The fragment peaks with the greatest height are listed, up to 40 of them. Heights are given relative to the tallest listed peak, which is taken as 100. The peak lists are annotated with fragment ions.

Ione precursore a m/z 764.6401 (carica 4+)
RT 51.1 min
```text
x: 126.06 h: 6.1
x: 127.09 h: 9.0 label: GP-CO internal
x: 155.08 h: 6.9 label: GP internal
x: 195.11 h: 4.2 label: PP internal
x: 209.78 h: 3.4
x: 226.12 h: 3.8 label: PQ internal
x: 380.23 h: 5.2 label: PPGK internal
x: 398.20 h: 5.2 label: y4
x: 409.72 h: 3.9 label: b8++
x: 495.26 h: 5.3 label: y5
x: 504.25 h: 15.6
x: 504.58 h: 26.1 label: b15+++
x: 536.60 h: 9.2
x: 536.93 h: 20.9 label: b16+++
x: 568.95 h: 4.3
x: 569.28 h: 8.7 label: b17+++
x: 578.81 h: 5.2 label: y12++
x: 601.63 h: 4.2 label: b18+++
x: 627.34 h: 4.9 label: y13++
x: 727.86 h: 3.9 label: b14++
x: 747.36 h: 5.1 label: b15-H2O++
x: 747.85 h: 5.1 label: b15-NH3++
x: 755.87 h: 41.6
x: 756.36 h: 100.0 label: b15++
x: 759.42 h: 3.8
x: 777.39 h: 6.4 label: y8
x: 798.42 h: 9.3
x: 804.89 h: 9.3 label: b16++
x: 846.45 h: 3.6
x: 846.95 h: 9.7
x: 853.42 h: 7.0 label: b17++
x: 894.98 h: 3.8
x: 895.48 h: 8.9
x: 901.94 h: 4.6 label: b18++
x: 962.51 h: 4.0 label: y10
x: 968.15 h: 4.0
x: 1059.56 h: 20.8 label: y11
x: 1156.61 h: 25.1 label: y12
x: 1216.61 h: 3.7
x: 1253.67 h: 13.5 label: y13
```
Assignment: GRPQGPPQQGGHQ[Deamidated]QGPPPPPPGKPQGPPPQG [0.25]; alternatively GRPQGPPQQGGHQQ[Deamidated]GPPPPPPGKPQGPPPQG [0.25]; alternatively GRPQGPPQQ[Deamidated]GGHQQGPPPPPPGKPQGPPPQG [0.25]; alternatively GRPQ[Deamidated]GPPQQGGHQQGPPPPPPGKPQGPPPQG [0.05]; alternatively none of these [0.20]
These differ only in where the modification sits.
Protein match: Salivary acidic proline-rich phosphoprotein 1/2 (PRH1, P02810)
Taxon: Homo sapiens
Precursor neutral mass: 3054.531 Da

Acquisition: Sample species: Homo sapiens. Sample conditions: material: stimulated saliva; extract: LysC and trypsin digest; method: nano-LC C18 reversed phase, Q Exactive HF, top12 DDA HCD. The spectra were recorded with HCD fragmentation.